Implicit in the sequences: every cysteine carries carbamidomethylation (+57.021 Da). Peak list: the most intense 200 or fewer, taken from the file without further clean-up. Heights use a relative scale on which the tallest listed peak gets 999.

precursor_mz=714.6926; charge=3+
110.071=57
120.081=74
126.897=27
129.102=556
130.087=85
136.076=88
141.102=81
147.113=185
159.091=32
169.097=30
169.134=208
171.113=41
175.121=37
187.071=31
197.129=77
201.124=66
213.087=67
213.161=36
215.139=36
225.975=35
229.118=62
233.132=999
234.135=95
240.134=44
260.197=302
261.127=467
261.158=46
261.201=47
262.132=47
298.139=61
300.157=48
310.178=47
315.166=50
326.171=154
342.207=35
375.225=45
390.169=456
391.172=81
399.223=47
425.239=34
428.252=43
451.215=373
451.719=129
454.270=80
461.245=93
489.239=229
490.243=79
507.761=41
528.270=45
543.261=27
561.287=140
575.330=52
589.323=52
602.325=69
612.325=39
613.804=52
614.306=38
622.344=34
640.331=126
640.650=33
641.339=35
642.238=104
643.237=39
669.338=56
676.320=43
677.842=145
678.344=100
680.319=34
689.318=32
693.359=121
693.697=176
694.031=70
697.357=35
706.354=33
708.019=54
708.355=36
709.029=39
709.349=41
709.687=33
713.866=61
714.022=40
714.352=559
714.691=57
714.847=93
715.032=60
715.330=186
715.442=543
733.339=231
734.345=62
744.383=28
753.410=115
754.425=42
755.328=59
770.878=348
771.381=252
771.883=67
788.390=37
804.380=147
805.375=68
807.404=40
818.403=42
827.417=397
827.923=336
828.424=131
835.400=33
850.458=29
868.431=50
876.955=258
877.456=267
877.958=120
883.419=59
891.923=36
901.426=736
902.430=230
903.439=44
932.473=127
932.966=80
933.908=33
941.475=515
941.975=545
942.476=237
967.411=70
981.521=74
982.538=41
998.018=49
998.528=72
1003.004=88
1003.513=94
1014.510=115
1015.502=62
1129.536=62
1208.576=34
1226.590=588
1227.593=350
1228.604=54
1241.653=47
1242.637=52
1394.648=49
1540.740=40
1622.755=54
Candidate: M(ox)IEVLGEKPDLPAGDADDIK (99%)
Error: -0.1 ppm
Explained intensity: 74%
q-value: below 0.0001
Neutral mass: 2141.056 Da
Order not fixed by the main ion series: G6-E7, A16-D17
Fragment ions:
y1	147.113
y2	260.197
y3	375.225
y5	561.287
y6	676.320
y7	733.339
y8	804.380
y9	901.426
y9 2+	451.215
y10	1014.510
y10 2+	507.761
y11	1129.536
y12	1226.590
y12 2+	613.804
y13 2+	677.842
y15	1540.740
y15 2+	770.878
y16 2+	827.417
y17 2+	876.955
y18 2+	941.475
y19 2+	998.018
b2	261.127
b3	390.169
b4	489.239
b5	602.325
b7	788.390
b11	1241.653
y1-H2O	129.102
y1-NH3	130.087
y9-H2O	883.419
y12-H2O	1208.576
y13-NH3 2+	669.338
y17-NH3 2+	868.431
y18-H2O 2+	932.473
b2-CH4SO	197.129
b3-CH4SO	326.171
b4-CH4SO	425.239
b11-H2O 2+	612.325
b16-NH3 2+	818.403
a2	233.132
a4	461.245
parent-CH4SO 3+	693.359
parent 3+	714.691
internal PA-CO	141.102
internal PA	169.097
internal LG	171.113
internal GE	187.071
internal EV-CO	201.124
internal PD	213.087
internal VL	213.161
internal EV	229.118
internal LGE	300.157
internal GEK	315.166
internal EVLG	399.223
internal LGEK	428.252
a2 isotope	234.135
y2 isotope	261.201
b2 isotope	262.132
b3 isotope	391.172
y9 2+ isotope	451.719
b4 isotope	490.243
y12 2+ isotope	614.306
y13 2+ isotope	678.344
parent-CH4SO 3+ isotope	693.697
parent-CH4SO 3+ 2nd isotope	694.031
y7 isotope	734.345
y15 2+ isotope	771.381
y15 2+ 2nd isotope	771.883
y16 2+ isotope	827.923
y16 2+ 2nd isotope	828.424
y17 2+ isotope	877.456
y17 2+ 2nd isotope	877.958
y9 isotope	902.430
y9 2nd isotope	903.439
y18 2+ isotope	941.975
y18 2+ 2nd isotope	942.476
y19 2+ isotope	998.528
y12 isotope	1227.593
y12 2nd isotope	1228.604

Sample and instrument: The sample was obtained from Scophthalmus maximus. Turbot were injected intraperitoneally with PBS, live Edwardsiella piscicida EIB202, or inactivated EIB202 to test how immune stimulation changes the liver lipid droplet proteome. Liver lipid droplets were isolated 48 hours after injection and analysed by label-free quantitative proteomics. Sample details: material: liver lipid droplets; time: 48 hours post-injection; treatment: PBS injection (control). enzyme=trypsin. MS2 spectra: HCD, acquired on Q Exactive HF.